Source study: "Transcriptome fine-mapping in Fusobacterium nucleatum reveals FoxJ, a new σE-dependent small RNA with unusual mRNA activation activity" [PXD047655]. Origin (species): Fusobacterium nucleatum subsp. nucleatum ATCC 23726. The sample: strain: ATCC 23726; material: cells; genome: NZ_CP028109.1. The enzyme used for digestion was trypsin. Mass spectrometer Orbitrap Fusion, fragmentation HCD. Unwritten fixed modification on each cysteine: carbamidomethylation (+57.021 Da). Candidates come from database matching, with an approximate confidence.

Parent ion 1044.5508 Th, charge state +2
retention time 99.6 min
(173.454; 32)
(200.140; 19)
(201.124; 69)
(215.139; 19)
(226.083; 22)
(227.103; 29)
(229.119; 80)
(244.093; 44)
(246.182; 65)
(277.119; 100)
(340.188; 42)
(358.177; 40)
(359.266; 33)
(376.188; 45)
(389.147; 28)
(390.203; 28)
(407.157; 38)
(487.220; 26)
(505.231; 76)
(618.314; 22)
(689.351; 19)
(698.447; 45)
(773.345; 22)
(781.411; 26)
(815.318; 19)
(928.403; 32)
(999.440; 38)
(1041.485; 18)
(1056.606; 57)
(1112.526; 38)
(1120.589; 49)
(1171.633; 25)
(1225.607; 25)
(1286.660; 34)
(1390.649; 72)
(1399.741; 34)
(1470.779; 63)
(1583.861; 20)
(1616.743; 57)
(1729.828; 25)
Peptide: EVFEIALDDSRDPEIIVK 99%
PTMs: none
Precursor mass error: +4.0 ppm
Share of listed intensity explained: 70%
Bonds covered: 12 of 17
Neutral mass: 2087.087 Da
Order taken from the database: E1-V2, S10-D12, P13-E14, V17-K18
Labelled peaks:
201.124: a2
227.103: internal PE
229.119: b2
246.182: y2
277.119: internal FE
340.188: internal PEI
358.177: b3-H2O
359.266: y3
376.188: b3
390.203: internal FEI
487.220: b4-H2O
505.231: b4
618.314: b5
689.351: b6
698.447: y6
1056.606: y9
1171.633: y10
1286.660: y11
1390.649: b12
1399.741: y12
1470.779: y13
1583.861: y14
1616.743: b14
1729.828: b15